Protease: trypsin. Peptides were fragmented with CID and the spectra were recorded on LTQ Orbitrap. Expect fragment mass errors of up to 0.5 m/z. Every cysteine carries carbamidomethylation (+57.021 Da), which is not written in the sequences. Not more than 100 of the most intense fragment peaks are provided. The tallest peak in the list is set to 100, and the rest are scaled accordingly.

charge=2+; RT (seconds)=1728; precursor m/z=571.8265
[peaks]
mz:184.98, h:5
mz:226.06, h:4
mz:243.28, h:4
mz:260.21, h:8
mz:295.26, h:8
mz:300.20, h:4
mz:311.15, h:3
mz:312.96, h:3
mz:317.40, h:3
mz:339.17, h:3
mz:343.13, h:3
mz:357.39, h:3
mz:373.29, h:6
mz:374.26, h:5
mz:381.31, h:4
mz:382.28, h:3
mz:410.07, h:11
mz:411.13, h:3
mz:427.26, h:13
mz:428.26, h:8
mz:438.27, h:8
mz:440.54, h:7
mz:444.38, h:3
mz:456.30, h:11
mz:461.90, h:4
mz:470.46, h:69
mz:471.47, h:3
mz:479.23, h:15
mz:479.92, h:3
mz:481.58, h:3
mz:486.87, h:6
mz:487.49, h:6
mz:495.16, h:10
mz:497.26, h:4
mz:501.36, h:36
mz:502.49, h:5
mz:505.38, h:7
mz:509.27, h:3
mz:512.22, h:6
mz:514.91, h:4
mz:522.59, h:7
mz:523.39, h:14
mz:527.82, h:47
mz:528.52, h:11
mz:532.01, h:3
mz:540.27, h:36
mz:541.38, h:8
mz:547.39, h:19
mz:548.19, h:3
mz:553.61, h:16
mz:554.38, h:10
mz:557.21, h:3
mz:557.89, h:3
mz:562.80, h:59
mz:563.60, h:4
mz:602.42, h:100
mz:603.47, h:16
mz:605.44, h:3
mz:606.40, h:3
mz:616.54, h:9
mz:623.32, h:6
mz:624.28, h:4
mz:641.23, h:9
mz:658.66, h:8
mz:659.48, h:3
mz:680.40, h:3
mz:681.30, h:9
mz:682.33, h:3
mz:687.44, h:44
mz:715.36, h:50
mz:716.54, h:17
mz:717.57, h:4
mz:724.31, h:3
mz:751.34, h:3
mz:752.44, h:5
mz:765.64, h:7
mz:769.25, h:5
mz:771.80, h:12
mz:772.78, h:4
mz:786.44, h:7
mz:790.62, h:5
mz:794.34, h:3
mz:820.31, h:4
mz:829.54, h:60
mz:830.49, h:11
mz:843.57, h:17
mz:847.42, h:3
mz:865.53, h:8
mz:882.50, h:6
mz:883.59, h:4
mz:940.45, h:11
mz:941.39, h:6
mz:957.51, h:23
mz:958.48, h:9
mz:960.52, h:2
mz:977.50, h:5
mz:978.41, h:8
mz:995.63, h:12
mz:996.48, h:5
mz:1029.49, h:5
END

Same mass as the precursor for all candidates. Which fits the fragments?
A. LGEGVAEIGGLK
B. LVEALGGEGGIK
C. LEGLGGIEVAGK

LGEGVAEIGGLK, candidate A. b and y ion matches: 17 for A, 8 for B and 10 for C.

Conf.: confident, 99%
Fragment ions: 562.80 prec-H2O++; 687.44 y7; 843.57 y9; 456.30 b5; 616.54 y6; 438.27 b5-H2O; 865.53 b10-H2O; 260.21 y2; 786.44 y8; 487.49 y5; 509.27 b6-H2O; 339.17 b4-H2O; 751.34 b8-H2O; 317.40 y3